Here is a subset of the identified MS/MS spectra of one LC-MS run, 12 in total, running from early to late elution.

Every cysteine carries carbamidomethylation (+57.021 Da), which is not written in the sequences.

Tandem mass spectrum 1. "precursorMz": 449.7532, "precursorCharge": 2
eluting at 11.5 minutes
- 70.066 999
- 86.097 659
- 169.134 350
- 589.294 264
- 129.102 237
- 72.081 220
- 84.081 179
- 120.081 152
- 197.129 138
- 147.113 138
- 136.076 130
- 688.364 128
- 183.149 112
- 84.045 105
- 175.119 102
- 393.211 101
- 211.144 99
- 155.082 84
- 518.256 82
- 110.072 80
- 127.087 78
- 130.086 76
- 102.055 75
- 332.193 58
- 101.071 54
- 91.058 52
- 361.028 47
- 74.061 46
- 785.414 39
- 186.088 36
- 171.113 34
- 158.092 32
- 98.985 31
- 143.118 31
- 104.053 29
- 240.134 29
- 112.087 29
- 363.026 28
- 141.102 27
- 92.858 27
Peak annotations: y1 (147.113) | y3 (332.193) | y5 (518.256) | y6 (589.294) | y7 (688.364) | y8 (785.414) | y8^2+ (393.211) | b2 (211.144) | y1-H2O (129.102) | y1-NH3 (130.086) | a2 (183.149) | int VA-CO (143.118) | int GQ-CO (158.092) | int PV-CO (169.134) | int VA (171.113) | int GQ (186.088) | int PV (197.129) | immonium P (70.066) | immonium V (72.081) | immonium E-H2O (84.045) | immonium K-NH3 (84.081) | immonium L/I (86.097) | immonium Q (101.071) | immonium E (102.055)
Interpretation: LPVAGEGQK [99%]

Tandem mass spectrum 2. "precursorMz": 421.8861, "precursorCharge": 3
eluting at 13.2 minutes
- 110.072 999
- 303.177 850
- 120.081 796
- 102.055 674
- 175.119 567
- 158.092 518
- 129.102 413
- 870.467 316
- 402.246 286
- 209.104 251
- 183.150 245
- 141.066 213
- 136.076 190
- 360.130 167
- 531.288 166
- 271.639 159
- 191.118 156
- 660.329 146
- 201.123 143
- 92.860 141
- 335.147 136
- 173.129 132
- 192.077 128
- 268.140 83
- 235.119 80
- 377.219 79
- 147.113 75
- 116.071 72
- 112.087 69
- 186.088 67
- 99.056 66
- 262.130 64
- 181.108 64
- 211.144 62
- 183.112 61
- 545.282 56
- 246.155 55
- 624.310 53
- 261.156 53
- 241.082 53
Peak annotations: y1 (175.119) | y2 (246.155) | y3 (303.177) | y4 (402.246) | y5 (531.288) | y6 (660.329) | y8 (870.467) | b2 (186.088) | a2 (158.092) | int AH-CO (181.108) | int PI-CO (183.150) | int AH (209.104) | int PI (211.144) | int HP (235.119) | immonium E (102.055) | immonium H (110.072) | immonium R-NH3 (112.087)
Interpretation: NAAHPIEEVGAR [99%]

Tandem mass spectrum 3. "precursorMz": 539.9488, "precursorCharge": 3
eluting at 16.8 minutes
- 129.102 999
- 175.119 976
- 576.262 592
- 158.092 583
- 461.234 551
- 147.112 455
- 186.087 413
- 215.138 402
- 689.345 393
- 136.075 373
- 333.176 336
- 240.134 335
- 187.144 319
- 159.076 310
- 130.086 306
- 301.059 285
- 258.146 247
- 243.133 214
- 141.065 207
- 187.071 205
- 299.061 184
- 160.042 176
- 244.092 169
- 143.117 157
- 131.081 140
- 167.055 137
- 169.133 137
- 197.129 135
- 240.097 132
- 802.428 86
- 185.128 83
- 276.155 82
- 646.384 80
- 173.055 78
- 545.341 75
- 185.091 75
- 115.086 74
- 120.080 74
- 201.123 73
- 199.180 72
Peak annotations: y1 (147.112) | y2 (276.155) | y3 (333.176) | y5 (461.234) | y6 (576.262) | y7 (689.345) | y8 (802.428) | b2 (243.133) | y1-H2O (129.102) | y1-NH3 (130.086) | y2-H2O (258.146) | a2 (215.138) | int GAG (186.087) | int DGA (244.092)
Interpretation: IEKENTTIIDGAGEK [99%]

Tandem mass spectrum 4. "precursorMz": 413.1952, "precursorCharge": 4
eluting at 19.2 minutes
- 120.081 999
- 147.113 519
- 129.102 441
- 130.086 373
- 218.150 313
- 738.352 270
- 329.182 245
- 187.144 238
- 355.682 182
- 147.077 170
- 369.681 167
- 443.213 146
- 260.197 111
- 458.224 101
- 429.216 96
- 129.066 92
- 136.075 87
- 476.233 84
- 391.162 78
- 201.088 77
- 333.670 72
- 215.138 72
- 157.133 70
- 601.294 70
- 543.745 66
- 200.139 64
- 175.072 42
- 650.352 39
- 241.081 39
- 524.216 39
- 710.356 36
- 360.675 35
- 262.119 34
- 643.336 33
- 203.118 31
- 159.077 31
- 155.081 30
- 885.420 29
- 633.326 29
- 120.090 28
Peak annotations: y1 (147.113) | y2 (218.150) | y4 (476.233) | b2 (215.138) | b5 (601.294) | b6 (738.352) | b6^2+ (369.681) | b7 (885.420) | b7^2+ (443.213) | y1-H2O (129.102) | y1-NH3 (130.086) | y2-H2O (200.139) | y3-H2O (329.182) | y4-H2O (458.224) | b6-H2O^2+ (360.675) | a2 (187.144) | a6 (710.356) | int SA (159.077) | int AE (201.088) | int DRDH (524.216) | immonium F (120.081)
Interpretation: TLDRDHFMSAEEAK [99%]

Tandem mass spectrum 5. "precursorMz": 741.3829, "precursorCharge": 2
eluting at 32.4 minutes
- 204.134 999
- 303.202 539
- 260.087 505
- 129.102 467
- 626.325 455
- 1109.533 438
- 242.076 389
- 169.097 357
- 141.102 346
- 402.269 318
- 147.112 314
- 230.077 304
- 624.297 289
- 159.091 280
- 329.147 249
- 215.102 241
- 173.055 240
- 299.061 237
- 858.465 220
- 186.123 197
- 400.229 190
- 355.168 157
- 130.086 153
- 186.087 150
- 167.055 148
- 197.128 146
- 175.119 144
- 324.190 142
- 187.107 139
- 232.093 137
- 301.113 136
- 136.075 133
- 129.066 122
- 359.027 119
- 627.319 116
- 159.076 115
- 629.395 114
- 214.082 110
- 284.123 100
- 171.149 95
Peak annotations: y1 (147.112) | y2 (204.134) | y3 (303.202) | y4 (402.269) | y7 (629.395) | y10 (858.465) | b3 (324.190) | b6 (624.297) | y1-H2O (129.102) | y1-NH3 (130.086) | y2-H2O (186.123) | y2-NH3 (187.107) | a2 (197.128) | int AGG (186.087) | int GGD (230.077) | int DNA (301.113) | int VDN (329.147)
Interpretation: [Gln->pyro-Glu]-QIVDNAGGDGAVVVGK [90%]

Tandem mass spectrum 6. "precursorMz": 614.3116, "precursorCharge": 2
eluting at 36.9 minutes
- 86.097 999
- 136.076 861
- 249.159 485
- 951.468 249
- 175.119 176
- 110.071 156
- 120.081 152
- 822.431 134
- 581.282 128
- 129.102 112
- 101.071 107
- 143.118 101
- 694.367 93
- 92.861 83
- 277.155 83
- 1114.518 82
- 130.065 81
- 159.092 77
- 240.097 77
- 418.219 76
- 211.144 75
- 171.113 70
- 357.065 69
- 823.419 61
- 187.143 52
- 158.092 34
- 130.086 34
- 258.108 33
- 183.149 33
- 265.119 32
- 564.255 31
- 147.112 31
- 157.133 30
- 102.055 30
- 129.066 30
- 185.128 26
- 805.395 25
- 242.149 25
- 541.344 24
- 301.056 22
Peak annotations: y1 (175.119) | y3 (418.219) | y4 (581.282) | y5 (694.367) | y6 (822.431) | y7 (951.468) | b2 (277.155) | y1-NH3 (158.092) | y4-NH3 (564.255) | y6-NH3 (805.395) | a2 (249.159) | int EQ-H2O (240.097) | int QI (242.149) | int EQ (258.108) | immonium L/I (86.097) | immonium Q (101.071) | immonium E (102.055) | immonium Y (136.076) | immonium W (159.092)
Interpretation: IYEQIYGWR [99%]

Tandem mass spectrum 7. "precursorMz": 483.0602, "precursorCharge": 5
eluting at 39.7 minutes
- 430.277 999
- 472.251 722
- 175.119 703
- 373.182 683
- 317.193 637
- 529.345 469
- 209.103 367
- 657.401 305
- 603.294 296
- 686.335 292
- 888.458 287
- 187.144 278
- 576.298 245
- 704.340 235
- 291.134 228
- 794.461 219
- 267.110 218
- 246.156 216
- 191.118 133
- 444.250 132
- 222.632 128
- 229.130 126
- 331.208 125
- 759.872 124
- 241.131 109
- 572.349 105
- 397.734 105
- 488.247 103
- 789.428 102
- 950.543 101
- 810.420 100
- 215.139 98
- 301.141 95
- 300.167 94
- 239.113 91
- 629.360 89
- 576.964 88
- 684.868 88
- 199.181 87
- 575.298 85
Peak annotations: y1 (175.119) | y2 (246.156) | y3 (317.193) | y4 (430.277) | y5 (529.345) | y6 (657.401) | y7 (794.461) | y7^2+ (397.734) | y9 (950.543) | y12^2+ (629.360) | b3 (373.182) | b4 (472.251) | b5 (603.294) | b6 (704.340) | b8 (888.458) | b14^2+ (759.872) | y2-NH3 (229.130) | y3-NH3 (300.167) | b2-NH3 (241.131) | a5 (575.298) | int TL-CO (187.144) | int AH (209.103) | int TL (215.139) | int HE-CO (239.113) | int HE (267.110)
Interpretation: TRDVMTLAHELGHGVHQVLAAR [99%]

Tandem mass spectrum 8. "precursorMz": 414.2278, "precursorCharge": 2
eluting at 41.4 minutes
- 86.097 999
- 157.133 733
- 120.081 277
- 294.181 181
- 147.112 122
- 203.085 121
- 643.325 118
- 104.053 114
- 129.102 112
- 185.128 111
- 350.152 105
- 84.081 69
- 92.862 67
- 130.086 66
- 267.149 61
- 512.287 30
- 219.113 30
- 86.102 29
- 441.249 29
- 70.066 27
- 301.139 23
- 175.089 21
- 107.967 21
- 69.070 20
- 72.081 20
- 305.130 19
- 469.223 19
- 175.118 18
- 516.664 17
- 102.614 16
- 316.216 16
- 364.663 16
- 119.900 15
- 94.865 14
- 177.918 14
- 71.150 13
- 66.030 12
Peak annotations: y1 (147.112) | y2 (294.181) | y3 (441.249) | y4 (512.287) | y5 (643.325) | b2 (185.128) | y1-H2O (129.102) | y1-NH3 (130.086) | a2 (157.133) | int MA-CO (175.089) | int MA (203.085) | int AF (219.113) | int MAF (350.152) | immonium K-NH3 (84.081) | immonium L/I (86.097) | immonium M (104.053) | immonium F (120.081)
Interpretation: AIMAFFK [98%]

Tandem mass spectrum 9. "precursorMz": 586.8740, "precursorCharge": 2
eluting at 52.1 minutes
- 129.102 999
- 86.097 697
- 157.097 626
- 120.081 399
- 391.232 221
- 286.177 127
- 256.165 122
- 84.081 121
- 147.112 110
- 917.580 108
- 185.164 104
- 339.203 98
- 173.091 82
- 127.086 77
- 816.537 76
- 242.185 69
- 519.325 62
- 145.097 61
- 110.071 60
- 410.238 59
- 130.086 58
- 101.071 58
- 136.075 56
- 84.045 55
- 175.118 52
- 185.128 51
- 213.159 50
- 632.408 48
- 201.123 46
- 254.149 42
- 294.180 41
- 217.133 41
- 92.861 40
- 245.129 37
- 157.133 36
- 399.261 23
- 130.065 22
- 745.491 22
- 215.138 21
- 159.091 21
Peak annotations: y1 (147.112) | y2 (294.180) | y3 (391.232) | y4 (519.325) | y5 (632.408) | y6 (745.491) | y7 (816.537) | y1-H2O (129.102) | y1-NH3 (130.086) | b3-H2O (339.203) | b4-H2O (410.238) | immonium E-H2O (84.045) | immonium K-NH3 (84.081) | immonium L/I (86.097) | immonium F (120.081)
Interpretation: KVEAIIKPFK [99%]

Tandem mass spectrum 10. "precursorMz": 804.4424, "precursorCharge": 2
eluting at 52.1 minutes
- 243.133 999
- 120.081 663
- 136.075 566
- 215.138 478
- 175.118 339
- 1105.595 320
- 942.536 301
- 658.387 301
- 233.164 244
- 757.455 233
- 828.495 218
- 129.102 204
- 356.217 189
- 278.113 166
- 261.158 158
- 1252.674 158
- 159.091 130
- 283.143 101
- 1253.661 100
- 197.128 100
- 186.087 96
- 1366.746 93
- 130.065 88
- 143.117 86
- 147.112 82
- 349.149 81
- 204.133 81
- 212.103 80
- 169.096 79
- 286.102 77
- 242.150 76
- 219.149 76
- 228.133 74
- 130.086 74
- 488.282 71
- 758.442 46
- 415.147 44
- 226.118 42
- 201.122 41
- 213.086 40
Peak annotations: y1 (175.118) | y4 (488.282) | y6 (658.387) | y7 (757.455) | y8 (828.495) | y9 (942.536) | y10 (1105.595) | y11 (1252.674) | b2 (243.133) | b3 (356.217) | a2 (215.138) | int NA (186.087) | int AVG (228.133) | int LF-CO (233.164) | int GLA (242.150) | int LF (261.158) | int YN (278.113) | int YNA (349.149) | immonium F (120.081) | immonium Y (136.075)
Interpretation: LELFYNAVGLAIER [99%]

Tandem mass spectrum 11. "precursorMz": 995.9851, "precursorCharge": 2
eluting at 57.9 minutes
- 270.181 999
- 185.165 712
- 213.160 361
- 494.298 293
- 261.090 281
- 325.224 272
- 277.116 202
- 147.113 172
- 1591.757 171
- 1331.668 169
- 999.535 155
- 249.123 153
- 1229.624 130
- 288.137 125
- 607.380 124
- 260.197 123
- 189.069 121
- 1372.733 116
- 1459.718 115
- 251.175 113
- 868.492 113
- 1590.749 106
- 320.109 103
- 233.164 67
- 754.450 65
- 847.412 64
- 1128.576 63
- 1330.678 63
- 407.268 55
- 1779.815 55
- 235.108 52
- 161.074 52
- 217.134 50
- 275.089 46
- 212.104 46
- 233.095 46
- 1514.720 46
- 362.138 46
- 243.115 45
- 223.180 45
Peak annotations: y1 (147.113) | y2 (260.197) | y3 (407.268) | y4 (494.298) | y5 (607.380) | y6 (754.450) | y7 (868.492) | y8 (999.535) | y9 (1128.576) | y10 (1229.624) | y11 (1330.678) | y12 (1459.718) | y13 (1590.749) | b2 (213.160) | b3 (270.181) | a2 (185.165) | int GM-CO (161.074) | int GM (189.069) | int ME-CO (233.095) | int SF (235.108) | int ME (261.090) | int VGM (288.137) | int GMM (320.109) | int MET (362.138) | y13 M+1 (1591.757)
Interpretation: LVGMMETTEMNFLSFLK [99%]

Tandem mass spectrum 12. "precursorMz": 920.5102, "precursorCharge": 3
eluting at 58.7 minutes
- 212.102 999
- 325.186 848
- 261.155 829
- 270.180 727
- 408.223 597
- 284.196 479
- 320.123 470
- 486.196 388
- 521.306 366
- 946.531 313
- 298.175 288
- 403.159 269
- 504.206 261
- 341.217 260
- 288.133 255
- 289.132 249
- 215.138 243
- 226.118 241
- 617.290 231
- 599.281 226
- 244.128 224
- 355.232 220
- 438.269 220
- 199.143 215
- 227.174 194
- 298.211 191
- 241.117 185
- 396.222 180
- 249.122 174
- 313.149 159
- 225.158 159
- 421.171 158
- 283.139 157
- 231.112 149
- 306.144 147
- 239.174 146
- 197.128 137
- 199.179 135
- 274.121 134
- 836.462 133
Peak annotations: y2 (261.155) | y3 (408.223) | y4 (521.306) | y8 (946.531) | y14^2+ (836.462) | b3 (320.123) | b4 (421.171) | y2-NH3 (244.128) | b4-H2O (403.159) | b5-H2O (504.206) | b6-H2O (617.290) | int AVV (270.180) | int APN (283.139) | int LAV (284.196) | int GFT-H2O (288.133) | int LLA (298.211) | int GFT (306.144) | int PNT (313.149) | int PNL (325.186) | int NLL (341.217) | int APNL (396.222) | int PNLL (438.269)
Interpretation: DGFTTLLAVVAPNLLCKPNTILFNK [90%]

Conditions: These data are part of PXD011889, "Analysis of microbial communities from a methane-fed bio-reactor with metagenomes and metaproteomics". Microbial communities from a methane-fed bioreactor using selenate as the electron acceptor were studied to link community members to methane oxidation and selenate reduction. Metagenomes from biological replicates served as the protein database for metaproteomic detection of expressed proteins. Conditions of this sample: organism: bioreactor microbial community (Methylocystis, Pseudoxanthomonas, Meiothermus); treatment: methane with selenate as electron acceptor. Digestion: trypsin. Mass spectrometer Q Exactive Plus, fragmentation HCD.